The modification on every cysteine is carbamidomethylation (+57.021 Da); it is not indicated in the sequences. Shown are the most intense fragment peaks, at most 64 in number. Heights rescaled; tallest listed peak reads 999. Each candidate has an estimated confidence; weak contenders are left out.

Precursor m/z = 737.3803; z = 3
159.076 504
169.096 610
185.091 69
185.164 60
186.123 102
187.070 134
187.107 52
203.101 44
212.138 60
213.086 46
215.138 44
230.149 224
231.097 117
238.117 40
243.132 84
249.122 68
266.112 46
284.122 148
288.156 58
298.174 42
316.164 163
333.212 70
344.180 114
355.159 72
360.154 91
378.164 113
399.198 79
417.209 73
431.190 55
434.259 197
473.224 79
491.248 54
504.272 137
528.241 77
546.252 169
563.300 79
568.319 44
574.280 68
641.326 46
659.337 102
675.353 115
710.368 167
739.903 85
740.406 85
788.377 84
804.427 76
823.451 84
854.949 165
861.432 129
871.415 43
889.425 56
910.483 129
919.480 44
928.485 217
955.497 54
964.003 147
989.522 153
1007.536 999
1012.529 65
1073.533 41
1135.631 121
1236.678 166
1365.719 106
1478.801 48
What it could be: unknown

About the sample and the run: The sample material stems from Phaeodactylum tricornutum. Sample details: material: cells. Proteins were subjected to digestion with trypsin. The data come from Q Exactive Plus.